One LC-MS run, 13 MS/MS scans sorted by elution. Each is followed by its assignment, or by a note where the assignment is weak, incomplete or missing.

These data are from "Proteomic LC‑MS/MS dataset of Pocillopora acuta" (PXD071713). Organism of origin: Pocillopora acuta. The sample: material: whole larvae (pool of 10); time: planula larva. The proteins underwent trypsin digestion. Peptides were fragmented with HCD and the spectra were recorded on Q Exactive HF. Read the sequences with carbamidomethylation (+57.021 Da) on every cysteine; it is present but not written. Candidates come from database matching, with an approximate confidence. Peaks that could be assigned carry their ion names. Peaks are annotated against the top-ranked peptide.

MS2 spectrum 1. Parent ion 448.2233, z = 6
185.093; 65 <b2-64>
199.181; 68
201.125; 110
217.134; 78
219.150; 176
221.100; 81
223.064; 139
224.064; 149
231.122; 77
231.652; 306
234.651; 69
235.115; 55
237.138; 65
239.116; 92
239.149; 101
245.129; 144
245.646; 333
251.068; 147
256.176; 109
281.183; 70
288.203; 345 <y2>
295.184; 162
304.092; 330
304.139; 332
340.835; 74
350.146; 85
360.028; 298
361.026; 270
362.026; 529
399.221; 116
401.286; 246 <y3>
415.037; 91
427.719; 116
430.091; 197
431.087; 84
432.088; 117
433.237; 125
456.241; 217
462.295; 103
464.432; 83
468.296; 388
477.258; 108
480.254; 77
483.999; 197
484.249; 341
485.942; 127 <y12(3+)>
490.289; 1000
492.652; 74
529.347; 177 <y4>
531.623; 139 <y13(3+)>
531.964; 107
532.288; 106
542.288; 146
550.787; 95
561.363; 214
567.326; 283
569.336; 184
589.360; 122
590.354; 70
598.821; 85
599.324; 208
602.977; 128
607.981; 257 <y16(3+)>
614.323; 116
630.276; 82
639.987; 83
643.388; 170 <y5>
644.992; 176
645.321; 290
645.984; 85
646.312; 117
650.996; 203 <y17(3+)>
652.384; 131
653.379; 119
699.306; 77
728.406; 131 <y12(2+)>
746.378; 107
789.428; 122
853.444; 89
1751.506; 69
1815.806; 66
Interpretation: M[Oxidation]TTHFVEGGDHGNREDKINQLIR as its M+1 isotope (moderate, 80%); another sequence or form (very weak, 20%)
Neutral mass: 2683.296 Da (M+1 peak)

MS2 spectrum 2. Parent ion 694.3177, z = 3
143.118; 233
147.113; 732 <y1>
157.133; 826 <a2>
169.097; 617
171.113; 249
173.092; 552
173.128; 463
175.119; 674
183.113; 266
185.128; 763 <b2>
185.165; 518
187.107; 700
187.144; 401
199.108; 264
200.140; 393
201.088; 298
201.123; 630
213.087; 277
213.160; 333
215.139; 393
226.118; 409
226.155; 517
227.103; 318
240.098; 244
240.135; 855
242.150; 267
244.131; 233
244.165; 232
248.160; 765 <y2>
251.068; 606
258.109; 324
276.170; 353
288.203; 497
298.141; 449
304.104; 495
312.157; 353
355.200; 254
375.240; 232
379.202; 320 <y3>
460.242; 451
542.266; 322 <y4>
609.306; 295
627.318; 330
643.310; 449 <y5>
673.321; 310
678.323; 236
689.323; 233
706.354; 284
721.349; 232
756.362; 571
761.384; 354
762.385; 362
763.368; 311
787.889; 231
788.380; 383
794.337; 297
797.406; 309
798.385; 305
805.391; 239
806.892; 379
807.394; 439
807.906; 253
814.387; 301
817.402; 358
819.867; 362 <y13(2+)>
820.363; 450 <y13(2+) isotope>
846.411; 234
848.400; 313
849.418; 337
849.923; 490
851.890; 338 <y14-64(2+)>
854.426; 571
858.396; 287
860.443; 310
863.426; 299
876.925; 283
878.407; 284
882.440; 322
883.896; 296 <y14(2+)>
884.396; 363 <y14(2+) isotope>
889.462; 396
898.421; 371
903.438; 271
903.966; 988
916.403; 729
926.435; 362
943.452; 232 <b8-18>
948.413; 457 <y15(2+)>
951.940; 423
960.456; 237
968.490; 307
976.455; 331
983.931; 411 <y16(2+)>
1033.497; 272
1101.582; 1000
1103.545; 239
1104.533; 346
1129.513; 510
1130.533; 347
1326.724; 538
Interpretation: LAEQAERYDDM[Oxidation]VTYMTK as its M+1 isotope (strong, 90%)
Molecular formula: C88H138N22O32S2
Neutral mass: 2079.931 Da (M+1 peak)
Order not fixed by the main ion series: A5-V12

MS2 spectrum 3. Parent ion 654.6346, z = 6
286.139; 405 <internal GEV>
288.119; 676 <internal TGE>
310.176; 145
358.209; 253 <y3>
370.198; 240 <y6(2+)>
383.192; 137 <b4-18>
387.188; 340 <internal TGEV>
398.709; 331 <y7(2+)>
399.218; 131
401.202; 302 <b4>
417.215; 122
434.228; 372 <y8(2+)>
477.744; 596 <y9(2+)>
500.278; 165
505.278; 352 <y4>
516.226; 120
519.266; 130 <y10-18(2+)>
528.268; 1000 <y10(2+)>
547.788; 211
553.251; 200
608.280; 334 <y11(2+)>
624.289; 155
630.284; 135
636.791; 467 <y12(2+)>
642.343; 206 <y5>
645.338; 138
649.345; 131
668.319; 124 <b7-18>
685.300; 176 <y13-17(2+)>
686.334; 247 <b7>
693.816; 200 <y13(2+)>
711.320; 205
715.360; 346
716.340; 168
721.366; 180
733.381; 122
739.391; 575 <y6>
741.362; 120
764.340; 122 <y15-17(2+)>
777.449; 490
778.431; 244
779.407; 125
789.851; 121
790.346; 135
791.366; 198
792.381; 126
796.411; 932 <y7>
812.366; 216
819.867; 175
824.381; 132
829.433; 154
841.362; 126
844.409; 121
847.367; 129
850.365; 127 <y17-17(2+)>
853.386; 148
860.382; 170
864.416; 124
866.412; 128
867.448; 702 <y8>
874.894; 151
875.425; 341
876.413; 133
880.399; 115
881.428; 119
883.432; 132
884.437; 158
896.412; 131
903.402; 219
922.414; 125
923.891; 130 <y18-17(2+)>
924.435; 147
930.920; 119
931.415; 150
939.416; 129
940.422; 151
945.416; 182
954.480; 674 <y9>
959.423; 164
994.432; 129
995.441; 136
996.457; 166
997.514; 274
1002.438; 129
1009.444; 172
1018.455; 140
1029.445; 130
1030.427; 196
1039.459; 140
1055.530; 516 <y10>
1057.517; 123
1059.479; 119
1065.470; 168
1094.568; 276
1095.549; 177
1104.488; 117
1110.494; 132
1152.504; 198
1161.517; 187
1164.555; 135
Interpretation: ITGEVEGLTEGEHGFHVHQFGDGTNGCTSAGPHFNPK as its M+2 isotope (moderate, 70%); ITGEVEGLTEGEHGFHVHQFGDGTN[Deamidated]GCTSAGPHFNPK as its M+1 isotope (very weak, 15%); another sequence or form (very weak, 15%)
The 1 Da shift has two readings: isotope or deamidation.
Neutral mass: 3921.764 Da (M+2 peak)

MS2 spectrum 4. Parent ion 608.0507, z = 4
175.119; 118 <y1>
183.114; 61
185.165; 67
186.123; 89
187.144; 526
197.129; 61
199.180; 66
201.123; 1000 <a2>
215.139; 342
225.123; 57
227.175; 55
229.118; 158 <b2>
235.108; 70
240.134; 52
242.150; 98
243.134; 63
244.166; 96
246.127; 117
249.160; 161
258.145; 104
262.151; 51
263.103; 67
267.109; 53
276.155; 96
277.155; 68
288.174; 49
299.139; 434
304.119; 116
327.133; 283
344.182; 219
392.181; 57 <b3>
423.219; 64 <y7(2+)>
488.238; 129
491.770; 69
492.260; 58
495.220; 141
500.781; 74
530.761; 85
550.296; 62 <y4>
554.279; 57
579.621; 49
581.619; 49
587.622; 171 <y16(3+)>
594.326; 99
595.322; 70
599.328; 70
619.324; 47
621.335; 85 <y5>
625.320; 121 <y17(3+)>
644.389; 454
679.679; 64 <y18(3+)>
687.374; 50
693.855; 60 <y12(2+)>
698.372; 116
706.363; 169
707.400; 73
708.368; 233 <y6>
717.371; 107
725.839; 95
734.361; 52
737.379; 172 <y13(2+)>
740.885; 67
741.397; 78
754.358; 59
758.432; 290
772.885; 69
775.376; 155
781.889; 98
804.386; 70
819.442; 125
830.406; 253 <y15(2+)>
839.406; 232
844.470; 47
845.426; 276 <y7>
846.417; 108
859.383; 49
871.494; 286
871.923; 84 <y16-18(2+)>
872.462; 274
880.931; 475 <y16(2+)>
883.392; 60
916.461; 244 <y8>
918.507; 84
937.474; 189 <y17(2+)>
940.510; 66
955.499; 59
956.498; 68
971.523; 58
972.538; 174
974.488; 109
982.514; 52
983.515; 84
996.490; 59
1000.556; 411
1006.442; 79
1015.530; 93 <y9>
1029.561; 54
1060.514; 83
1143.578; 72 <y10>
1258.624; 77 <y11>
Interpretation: DIYYITGESKDQVAHSAFVER as its M+1 isotope (very strong, 99%)
Molecular formula: C108H162N28O36
Neutral mass: 2428.174 Da (M+1 peak)
Order not fixed by the main ion series: D1-I2, G7-E8, F18-E20

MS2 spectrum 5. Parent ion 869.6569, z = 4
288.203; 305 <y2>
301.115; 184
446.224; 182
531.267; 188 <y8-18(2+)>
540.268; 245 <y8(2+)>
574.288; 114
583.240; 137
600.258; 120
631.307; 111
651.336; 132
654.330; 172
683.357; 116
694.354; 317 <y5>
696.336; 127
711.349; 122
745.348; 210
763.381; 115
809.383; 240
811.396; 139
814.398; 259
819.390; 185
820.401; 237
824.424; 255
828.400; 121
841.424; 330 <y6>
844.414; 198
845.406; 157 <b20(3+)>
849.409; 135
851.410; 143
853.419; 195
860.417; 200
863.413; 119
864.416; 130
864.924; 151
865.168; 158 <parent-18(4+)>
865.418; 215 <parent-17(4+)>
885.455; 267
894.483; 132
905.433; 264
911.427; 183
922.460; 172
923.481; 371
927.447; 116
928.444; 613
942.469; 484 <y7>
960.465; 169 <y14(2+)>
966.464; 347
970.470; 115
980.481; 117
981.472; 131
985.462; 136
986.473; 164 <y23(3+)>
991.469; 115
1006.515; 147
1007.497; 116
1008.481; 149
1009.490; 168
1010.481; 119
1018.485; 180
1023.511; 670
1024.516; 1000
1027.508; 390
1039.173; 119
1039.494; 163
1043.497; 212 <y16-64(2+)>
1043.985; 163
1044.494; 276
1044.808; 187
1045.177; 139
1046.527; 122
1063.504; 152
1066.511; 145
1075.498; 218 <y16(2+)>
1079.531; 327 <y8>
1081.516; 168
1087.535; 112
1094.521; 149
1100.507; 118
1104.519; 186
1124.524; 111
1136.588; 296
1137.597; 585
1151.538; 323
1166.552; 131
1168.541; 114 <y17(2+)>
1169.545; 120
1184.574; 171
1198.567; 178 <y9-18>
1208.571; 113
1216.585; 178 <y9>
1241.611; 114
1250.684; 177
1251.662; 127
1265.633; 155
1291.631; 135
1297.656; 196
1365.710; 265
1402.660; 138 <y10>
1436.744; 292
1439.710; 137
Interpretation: YP[Oxidation]IEHGIVTNWDDM[Oxidation]EKIWHHTFYNELR (very weak, 25%); YPIEH[Oxidation]GIVTNWDDM[Oxidation]EKIWHHTFYNELR (very weak, 10%); another sequence or form (moderate, 65%)
Same sequence; the site is what is uncertain.
Neutral mass: 3474.598 Da

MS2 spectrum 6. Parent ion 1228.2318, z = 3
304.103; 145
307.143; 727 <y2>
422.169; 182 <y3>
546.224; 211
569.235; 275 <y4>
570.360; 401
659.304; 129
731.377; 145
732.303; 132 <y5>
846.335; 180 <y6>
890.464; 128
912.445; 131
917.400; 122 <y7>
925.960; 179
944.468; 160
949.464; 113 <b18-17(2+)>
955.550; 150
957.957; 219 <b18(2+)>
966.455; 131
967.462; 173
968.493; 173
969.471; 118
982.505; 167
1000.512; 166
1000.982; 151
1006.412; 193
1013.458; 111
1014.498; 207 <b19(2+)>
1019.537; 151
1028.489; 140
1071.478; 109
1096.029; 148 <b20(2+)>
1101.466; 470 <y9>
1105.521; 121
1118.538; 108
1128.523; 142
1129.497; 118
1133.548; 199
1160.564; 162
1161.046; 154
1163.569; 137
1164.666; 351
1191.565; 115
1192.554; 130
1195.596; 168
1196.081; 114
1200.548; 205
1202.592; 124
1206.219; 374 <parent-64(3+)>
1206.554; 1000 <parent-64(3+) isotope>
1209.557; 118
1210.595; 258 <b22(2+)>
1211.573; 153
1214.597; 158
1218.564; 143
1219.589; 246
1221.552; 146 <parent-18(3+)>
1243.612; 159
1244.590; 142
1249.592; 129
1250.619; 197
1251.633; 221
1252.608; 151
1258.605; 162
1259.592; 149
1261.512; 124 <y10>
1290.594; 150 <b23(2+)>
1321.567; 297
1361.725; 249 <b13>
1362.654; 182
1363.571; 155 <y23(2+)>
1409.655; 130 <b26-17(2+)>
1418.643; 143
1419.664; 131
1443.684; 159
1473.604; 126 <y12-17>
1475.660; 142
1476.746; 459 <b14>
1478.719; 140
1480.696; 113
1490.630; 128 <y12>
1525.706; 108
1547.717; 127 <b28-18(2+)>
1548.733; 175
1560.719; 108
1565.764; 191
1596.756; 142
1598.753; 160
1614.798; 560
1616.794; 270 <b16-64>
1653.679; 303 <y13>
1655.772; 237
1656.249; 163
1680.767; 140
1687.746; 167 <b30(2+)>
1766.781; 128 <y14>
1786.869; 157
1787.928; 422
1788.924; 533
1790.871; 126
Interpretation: RPYGVGLLVAGYDDM[Oxidation]GPHIYQTCPSANYFDCK as its M+2 isotope (moderate, 80%); RPYGVGLLVAGYDDMGP[Oxidation]HIYQTCPSANYFDCK as its M+2 isotope (very weak, 5%); another sequence or form (very weak, 15%)
Same sequence; the site is what is uncertain.
Neutral mass: 3681.674 Da (M+2 peak)

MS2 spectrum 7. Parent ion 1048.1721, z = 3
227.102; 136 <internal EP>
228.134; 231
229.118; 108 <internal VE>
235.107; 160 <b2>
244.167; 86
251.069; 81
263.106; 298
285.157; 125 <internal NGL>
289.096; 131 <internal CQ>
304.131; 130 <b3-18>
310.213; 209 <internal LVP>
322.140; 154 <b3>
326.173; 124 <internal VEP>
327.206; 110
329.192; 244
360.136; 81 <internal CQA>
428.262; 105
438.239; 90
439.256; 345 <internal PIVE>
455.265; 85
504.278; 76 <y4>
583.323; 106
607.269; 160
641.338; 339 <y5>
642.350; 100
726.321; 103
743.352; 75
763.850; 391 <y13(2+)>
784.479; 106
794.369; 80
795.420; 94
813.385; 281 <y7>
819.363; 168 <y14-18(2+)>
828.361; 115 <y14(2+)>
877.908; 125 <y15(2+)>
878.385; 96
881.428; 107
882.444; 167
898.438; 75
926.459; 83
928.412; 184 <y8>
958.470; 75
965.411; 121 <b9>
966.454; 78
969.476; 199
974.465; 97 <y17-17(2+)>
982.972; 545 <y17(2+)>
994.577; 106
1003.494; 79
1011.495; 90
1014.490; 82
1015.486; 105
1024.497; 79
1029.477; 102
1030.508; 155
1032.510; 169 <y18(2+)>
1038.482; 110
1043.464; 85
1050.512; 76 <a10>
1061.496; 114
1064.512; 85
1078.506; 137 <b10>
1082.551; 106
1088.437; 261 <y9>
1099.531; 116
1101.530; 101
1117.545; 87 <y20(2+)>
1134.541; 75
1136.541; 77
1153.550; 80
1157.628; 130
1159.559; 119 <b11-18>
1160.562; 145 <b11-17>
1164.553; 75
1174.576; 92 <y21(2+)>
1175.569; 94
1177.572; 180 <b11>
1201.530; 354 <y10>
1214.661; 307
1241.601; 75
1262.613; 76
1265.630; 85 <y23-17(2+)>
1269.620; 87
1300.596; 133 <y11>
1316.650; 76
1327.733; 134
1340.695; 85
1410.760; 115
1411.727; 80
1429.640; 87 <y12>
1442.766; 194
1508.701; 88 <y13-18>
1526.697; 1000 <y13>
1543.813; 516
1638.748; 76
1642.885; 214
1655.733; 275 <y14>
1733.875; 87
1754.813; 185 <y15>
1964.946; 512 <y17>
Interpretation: YASICQANGLVPIVEPEVLCDGDHSLER as its M+1 isotope (very strong, 99%)
Molecular formula: C134H213N37O46S2
Neutral mass: 3141.494 Da (M+1 peak)
Order not fixed by the main ion series: Y1-A2, I4-A7, P12-I13, G22-D23, S25-R28

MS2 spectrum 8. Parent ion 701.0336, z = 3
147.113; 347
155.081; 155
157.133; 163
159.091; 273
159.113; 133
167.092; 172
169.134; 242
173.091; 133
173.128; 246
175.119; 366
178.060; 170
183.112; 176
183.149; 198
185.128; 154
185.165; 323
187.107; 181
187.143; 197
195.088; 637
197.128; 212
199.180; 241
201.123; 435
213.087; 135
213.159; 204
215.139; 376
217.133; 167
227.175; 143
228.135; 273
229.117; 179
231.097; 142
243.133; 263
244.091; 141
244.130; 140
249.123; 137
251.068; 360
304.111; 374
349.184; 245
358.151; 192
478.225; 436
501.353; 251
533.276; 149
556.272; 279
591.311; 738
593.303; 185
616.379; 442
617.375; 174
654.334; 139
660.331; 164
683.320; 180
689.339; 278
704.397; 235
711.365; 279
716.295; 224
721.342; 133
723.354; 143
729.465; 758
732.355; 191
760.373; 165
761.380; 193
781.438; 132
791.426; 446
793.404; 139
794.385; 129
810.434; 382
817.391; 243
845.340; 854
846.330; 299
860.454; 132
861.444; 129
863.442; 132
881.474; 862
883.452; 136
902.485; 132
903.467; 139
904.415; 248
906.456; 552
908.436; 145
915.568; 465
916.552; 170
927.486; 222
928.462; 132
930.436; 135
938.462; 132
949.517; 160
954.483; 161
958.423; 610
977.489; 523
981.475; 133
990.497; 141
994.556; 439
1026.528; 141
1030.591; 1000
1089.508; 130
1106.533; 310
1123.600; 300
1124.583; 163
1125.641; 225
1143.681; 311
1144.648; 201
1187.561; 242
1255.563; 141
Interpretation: no confident match
Neutral mass: 2100.079 Da

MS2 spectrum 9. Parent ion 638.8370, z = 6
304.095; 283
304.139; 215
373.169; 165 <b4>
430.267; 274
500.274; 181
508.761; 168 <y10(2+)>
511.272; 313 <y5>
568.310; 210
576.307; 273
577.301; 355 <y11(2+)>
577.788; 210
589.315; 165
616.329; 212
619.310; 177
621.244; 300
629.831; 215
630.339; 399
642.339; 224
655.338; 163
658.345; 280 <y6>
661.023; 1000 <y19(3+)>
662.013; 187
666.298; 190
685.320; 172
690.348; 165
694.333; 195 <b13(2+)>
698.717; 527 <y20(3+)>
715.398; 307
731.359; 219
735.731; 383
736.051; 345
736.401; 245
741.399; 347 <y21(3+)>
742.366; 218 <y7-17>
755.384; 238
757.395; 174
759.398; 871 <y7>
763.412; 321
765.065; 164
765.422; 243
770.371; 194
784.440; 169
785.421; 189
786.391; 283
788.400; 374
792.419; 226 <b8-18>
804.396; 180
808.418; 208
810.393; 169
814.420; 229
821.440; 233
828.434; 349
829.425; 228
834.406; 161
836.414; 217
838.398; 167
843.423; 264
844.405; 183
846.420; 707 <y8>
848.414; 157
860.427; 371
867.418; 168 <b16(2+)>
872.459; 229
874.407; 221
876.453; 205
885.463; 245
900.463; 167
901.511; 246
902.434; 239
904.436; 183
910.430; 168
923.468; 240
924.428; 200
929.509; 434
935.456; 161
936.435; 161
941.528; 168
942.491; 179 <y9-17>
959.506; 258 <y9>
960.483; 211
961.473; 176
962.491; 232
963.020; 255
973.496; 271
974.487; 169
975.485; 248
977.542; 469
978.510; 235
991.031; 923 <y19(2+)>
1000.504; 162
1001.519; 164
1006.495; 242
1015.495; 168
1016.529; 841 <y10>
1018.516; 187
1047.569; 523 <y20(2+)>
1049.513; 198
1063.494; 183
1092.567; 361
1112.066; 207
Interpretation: LSGDLNPIHIDPDFAQLGGFSRPILHGLSTFGHAAR as its M+1 isotope (strong, 85%); another sequence or form (very weak, 15%)
Molecular formula: C173H264N50O49
Neutral mass: 3826.978 Da (M+1 peak)
Order not fixed by the main ion series: L1-D4, L5-D13, F14-A15, G18-L25, G32-R36

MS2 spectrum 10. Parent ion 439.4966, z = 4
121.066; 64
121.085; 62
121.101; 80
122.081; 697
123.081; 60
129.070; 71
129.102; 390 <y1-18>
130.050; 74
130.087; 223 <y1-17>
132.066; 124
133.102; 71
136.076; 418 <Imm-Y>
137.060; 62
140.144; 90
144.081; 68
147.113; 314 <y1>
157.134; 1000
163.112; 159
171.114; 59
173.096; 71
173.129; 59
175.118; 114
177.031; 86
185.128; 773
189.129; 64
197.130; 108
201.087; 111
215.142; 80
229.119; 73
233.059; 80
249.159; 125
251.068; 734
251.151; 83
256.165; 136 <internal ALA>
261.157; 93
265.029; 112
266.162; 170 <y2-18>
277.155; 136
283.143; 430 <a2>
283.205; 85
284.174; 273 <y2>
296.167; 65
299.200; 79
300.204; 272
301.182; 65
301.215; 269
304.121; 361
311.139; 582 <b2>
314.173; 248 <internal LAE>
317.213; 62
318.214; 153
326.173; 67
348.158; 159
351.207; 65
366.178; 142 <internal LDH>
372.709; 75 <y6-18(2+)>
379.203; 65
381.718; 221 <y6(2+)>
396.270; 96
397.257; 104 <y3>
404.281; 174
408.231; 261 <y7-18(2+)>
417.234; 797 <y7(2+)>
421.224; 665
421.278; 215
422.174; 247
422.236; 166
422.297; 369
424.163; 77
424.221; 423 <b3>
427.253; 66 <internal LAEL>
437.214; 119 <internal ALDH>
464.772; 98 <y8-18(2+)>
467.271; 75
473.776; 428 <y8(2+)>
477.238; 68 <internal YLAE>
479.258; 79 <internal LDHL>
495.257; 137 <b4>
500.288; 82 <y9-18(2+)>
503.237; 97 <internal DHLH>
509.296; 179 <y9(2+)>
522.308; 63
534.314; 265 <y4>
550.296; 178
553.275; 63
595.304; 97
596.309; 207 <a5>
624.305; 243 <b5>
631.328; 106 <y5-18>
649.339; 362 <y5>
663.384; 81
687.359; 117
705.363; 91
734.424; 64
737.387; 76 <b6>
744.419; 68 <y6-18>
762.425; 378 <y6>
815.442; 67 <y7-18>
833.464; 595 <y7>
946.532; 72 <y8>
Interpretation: FYLAELALALDHLHK as its M+1 isotope (very strong, 99%)
Molecular formula: C84H128N20O21
Neutral mass: 1753.957 Da (M+1 peak)
Order not fixed by the main ion series: F1-Y2

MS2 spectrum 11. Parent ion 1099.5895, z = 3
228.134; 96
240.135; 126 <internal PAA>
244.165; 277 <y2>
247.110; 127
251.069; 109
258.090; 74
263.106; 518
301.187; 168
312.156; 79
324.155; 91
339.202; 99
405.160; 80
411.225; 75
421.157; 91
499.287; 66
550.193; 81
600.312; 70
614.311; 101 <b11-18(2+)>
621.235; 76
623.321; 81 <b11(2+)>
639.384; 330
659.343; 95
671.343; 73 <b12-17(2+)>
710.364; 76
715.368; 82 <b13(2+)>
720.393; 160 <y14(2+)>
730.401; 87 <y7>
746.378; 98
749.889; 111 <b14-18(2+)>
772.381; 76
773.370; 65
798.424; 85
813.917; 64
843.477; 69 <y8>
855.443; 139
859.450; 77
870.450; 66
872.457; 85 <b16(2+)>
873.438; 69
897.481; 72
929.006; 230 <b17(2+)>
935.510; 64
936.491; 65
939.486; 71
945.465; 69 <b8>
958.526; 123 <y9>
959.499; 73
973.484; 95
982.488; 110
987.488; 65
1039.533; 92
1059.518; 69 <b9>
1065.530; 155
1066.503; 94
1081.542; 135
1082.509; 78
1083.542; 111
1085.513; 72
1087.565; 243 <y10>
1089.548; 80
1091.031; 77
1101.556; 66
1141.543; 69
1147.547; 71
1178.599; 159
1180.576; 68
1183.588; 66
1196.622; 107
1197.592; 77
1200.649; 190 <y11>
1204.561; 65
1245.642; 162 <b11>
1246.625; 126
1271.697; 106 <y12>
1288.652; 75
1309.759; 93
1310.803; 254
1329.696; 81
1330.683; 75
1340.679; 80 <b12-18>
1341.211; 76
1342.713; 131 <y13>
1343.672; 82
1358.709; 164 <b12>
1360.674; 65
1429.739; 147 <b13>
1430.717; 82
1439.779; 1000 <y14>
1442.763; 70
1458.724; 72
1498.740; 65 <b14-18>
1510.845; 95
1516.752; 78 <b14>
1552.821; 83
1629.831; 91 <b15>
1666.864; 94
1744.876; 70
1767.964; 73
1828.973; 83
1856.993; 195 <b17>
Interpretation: LREGTQLM[Oxidation]NSVLASLNLPAAIEDLSGQTIPK as its M+1 isotope (very strong, 99%)
Molecular formula: C142H243N39O48S
Neutral mass: 3295.747 Da (M+1 peak)
Order not fixed by the main ion series: L1-M8, S10-V11, S25-I29, P30-K31

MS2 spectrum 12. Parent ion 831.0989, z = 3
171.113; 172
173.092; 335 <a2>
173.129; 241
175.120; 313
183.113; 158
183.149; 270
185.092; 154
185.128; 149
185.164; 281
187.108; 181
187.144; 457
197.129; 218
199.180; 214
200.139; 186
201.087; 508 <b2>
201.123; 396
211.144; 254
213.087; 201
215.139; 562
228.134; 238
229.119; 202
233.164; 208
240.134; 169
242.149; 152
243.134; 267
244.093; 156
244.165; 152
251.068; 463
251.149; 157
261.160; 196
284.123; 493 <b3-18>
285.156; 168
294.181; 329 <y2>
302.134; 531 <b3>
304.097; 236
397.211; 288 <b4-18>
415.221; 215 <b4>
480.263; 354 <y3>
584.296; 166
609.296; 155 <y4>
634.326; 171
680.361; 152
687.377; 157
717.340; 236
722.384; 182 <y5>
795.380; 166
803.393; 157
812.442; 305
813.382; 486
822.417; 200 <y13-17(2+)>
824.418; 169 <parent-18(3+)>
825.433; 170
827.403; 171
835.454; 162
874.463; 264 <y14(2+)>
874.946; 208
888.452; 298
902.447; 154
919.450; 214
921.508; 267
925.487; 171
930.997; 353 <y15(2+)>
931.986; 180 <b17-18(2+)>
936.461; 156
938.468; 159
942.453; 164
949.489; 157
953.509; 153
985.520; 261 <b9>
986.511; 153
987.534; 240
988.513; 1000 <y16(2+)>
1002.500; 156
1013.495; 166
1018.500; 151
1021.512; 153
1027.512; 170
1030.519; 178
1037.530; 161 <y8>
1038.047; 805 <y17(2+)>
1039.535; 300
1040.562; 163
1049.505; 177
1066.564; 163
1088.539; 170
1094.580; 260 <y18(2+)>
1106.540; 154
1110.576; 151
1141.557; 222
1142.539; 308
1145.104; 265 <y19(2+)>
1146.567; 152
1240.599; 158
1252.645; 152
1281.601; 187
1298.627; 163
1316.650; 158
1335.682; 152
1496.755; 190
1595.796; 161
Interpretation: AETLVDLSRPLQESDILEWFK as its M+2 isotope (very strong, 99%)
Molecular formula: C113H177N27O36
Neutral mass: 2490.275 Da (M+2 peak)
Order not fixed by the main ion series: A1-E2, S8-R9, P10-E13, S14-I16, F20-K21

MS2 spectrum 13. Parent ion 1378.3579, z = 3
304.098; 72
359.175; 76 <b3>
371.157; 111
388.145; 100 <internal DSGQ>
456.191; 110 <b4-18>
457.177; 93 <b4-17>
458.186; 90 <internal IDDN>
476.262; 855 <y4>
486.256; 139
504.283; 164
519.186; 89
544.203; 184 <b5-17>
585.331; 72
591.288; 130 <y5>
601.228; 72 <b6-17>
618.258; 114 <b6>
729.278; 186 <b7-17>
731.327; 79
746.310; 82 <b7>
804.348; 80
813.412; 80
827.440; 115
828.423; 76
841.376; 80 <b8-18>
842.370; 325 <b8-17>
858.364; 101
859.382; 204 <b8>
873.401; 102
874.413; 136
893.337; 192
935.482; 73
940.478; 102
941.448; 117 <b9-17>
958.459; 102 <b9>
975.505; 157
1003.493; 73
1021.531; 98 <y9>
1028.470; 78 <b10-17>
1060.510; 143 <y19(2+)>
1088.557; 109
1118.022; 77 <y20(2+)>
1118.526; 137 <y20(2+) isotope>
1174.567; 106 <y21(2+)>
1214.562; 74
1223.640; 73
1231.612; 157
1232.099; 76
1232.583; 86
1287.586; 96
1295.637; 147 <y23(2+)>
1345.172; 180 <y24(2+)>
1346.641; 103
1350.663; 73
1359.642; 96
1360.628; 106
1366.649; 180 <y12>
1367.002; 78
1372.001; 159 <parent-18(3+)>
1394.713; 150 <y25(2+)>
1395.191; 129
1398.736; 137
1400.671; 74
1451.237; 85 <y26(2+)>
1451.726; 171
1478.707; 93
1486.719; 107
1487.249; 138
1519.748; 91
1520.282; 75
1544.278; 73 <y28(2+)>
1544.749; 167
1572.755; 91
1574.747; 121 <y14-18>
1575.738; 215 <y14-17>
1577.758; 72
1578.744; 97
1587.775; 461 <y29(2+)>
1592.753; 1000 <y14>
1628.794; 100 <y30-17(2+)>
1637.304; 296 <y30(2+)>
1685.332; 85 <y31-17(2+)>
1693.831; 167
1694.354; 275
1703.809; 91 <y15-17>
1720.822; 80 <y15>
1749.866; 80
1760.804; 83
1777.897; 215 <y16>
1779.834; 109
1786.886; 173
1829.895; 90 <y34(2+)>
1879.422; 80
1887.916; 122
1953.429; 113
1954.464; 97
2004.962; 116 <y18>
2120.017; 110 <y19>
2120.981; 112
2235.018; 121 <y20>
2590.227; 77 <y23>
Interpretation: QVMDSGQLVSDALVVELIDDNLGKPECANGFLLDGFPR as its M+1 isotope (very strong, 99%)
Molecular formula: C180H287N47O60S2
Neutral mass: 4132.052 Da (M+1 peak)
Order not fixed by the main ion series: Q1-M3, S5-G6, D11-A12, E16-L17, N21-L22, P25-E26, C27-N29, G30-L33, G35-R38